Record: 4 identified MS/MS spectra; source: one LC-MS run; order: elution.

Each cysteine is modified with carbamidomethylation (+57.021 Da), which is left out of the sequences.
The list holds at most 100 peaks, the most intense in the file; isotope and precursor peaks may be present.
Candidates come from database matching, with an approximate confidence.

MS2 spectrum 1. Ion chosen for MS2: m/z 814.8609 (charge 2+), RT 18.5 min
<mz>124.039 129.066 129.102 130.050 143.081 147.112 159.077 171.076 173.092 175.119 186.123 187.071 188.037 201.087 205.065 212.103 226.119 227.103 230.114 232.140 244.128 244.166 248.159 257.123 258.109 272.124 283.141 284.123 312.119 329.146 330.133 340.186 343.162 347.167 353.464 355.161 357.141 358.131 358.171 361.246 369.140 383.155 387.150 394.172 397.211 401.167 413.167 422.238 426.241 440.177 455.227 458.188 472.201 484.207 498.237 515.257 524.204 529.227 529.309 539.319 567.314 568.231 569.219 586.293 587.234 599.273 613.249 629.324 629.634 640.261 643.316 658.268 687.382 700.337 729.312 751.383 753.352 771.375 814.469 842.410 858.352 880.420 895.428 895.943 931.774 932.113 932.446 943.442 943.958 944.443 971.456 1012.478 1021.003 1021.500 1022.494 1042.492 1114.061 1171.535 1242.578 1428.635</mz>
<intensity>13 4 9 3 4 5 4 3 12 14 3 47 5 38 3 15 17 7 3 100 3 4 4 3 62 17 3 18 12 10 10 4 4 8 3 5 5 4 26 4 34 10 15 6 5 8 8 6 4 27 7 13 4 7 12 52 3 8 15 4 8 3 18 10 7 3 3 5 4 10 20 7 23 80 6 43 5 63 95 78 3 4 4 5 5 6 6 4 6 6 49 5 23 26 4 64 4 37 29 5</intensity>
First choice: EAGEAEAEAAGGAPADGR
Posterior probability: 99%
Mods: none | Bonds covered: 15 of 17
Explained peaks: 175.119 (y1) | 232.140 (y2) | 347.167 (y3) | 515.257 (y5) | 586.293 (y6) | 643.316 (y7) | 700.337 (y8) | 771.375 (y9) | 842.410 (y10) | 971.456 (y11) | 1042.492 (y12) | 1171.535 (y13) | 1242.578 (y14) | 1428.635 (y16) | 201.087 (b2) | 258.109 (b3) | 387.150 (b4) | 458.188 (b5) | 587.234 (b6) | 658.268 (b7) | 858.352 (b9) | 369.140 (b4-H2O) | 440.177 (b5-H2O) | 569.219 (b6-H2O) | 640.261 (b7-H2O) | 173.092 (a2) | 230.114 (a3) | 129.066 (int(AG)) | 143.081 (int(AA)) | 159.077 (int(GE-CO)) | 187.071 (int(GE)) | 226.119 (int(GAP)) | 257.123 (int(AAGG)) | 272.124 (int(AEA)) | 283.141 (int(GGAP)) | 284.123 (int(PAD)) | 329.146 (int(AGEA)) | 343.162 (int(AEAA)) | 355.161 (int(APAD)) | 401.167 (int(EAEA))

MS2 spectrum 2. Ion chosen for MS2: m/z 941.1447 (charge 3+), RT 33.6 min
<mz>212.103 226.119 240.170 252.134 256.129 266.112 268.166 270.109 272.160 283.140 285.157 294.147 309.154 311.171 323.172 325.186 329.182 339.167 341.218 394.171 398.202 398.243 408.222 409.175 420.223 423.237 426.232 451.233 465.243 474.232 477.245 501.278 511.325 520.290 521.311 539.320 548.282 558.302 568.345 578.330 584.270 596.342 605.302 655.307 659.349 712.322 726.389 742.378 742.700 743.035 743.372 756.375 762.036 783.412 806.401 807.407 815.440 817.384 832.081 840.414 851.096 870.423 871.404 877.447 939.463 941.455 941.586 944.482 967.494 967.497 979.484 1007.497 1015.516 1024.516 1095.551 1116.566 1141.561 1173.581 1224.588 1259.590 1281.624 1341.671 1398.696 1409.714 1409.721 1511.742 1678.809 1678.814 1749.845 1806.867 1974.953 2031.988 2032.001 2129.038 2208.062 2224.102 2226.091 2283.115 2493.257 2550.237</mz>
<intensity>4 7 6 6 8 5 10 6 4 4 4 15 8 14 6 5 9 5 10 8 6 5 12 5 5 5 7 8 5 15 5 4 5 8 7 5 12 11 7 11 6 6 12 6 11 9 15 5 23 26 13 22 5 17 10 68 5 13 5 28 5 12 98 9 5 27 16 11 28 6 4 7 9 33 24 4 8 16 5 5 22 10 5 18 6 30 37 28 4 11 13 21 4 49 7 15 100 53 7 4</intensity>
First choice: GLTGPIGPPGPAGAPGDKGEAGPSGPAGPTGAR
Posterior probability: 99%
Mods: none | Bonds covered: 22 of 32
Explained peaks: 501.278 (y5) | 558.302 (y6) | 726.389 (y8) | 783.412 (y9) | 967.494 (y11) | 1024.516 (y12) | 1095.551 (y13) | 548.282 (y13^2) | 1224.588 (y14) | 1281.624 (y15) | 1409.714 (y16) | 1678.814 (y19) | 1749.845 (y20) | 1806.867 (y21) | 939.463 (y22^2) | 1974.953 (y23) | 2031.988 (y24) | 2129.038 (y25) | 2226.091 (y26) | 2283.115 (y27) | 2493.257 (y29) | 272.160 (b3) | 329.182 (b4) | 426.232 (b5) | 539.320 (b6) | 596.342 (b7) | 1007.497 (y12-NH3) | 979.484 (y23-NH3^2) | 2208.062 (y26-H2O) | 311.171 (b4-H2O) | 408.222 (b5-H2O) | 521.311 (b6-H2O) | 578.330 (b7-H2O) | 398.243 (a5) | 511.325 (a6) | 568.345 (a7) | 226.119 (int(GPA)) | 252.134 (int(GPP)) | 256.129 (int(TGP)) | 268.166 (int(GPI)) | 270.109 (int(PGD)) | 283.140 (int(GPAG)) | 309.154 (int(GPPG)) | 323.172 (int(PGPA)) | 325.186 (int(GPIG)) | 339.167 (int(PSGP)) | 398.202 (int(PGDK)) | 420.223 (int(PPGPA)) | 451.233 (int(PGPAGA)) | 477.245 (int(PPGPAG)) | 584.270 (int(PGDKGE))

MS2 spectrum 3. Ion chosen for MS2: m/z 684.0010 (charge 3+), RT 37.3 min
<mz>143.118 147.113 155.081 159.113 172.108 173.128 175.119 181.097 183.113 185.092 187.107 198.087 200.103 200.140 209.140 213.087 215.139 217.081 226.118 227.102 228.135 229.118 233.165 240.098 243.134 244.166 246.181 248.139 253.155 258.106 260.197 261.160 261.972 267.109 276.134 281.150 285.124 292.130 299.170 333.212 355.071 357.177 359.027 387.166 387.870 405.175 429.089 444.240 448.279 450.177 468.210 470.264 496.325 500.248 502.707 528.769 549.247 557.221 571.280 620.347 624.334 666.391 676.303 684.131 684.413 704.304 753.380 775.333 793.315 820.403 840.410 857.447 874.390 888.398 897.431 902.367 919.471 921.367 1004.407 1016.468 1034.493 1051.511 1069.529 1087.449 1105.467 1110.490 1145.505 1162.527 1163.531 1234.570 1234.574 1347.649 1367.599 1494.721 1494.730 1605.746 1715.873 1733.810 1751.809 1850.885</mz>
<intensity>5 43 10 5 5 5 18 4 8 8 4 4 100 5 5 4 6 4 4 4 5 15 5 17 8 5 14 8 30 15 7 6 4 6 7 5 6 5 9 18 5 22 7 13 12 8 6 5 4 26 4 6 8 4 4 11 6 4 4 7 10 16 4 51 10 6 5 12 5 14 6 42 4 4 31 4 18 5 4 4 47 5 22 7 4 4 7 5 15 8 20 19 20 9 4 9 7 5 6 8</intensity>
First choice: AQVEQFLAEHGSEYQSVK
Posterior probability: 99%
Mods: none | Bonds covered: 14 of 17
Explained peaks: 147.113 (y1) | 246.181 (y2) | 333.212 (y3) | 624.334 (y5) | 753.380 (y6) | 840.410 (y7) | 897.431 (y8) | 1034.493 (y9) | 1163.531 (y10) | 1234.570 (y11) | 1347.649 (y12) | 1494.721 (y13) | 1751.809 (y15) | 1850.885 (y16) | 200.103 (b2) | 299.170 (b3) | 444.240 (y4-NH3) | 1016.468 (y9-H2O) | 1605.746 (y14-NH3) | 1733.810 (y15-H2O) | 172.108 (a2) | 357.177 (int(QVE)) | 387.166 (int(EQF-H2O)) | 405.175 (int(EQF))

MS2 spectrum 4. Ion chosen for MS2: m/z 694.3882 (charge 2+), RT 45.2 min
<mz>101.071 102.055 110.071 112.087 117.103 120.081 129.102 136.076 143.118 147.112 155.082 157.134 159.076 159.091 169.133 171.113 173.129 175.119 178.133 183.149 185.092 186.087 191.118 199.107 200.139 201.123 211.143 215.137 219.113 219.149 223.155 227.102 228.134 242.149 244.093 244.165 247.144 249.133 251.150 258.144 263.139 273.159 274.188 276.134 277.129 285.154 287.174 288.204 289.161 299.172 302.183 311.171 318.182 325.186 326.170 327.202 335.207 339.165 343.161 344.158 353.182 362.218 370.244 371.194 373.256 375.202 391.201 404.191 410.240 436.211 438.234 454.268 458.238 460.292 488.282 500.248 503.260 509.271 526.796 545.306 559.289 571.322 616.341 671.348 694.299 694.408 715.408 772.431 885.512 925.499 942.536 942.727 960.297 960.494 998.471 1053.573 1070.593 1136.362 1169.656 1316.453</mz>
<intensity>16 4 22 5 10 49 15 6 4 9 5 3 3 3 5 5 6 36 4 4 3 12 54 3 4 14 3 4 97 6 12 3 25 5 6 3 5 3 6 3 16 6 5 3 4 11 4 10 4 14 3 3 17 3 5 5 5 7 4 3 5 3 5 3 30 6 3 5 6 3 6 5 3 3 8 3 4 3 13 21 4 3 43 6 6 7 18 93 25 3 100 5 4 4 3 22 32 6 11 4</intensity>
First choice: AFVQGLGVAGDVVR
Posterior probability: 99%
Mods: none | Bonds covered: 12 of 13
Explained peaks: 175.119 (y1) | 274.188 (y2) | 373.256 (y3) | 488.282 (y4) | 545.306 (y5) | 715.408 (y7) | 885.512 (y9) | 942.536 (y10) | 1070.593 (y11) | 1169.656 (y12) | 219.113 (b2) | 318.182 (b3) | 503.260 (b5) | 616.341 (b6) | 772.431 (b8) | 925.499 (y10-NH3) | 1053.573 (y11-NH3) | 526.796 (y11-H2O^2) | 191.118 (a2) | 143.118 (int(GL-CO)) | 171.113 (int(GL)) | 186.087 (int(QG)) | 200.139 (int(VQ-CO)) | 219.149 (int(FV-CO)) | 228.134 (int(VQ)) | 244.093 (int(AGD)) | 247.144 (int(FV)) | 285.154 (int(VQG)) | 299.172 (int(QGL)) | 327.202 (int(GLGV)) | 343.161 (int(VAGD)) | 371.194 (int(GDVV)) | 375.202 (int(FVQ)) | 101.071 (imm Q) | 112.087 (imm R-NH3) | 120.081 (imm F)

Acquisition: This sample is of Canis lupus familiaris origin. Sample conditions: material: secretome (conditioned medium) of adipose-derived mesenchymal stem cells; medium: DMEM low glucose. Digestion was done with trypsin. The mass spectrometer was Q Exactive Plus.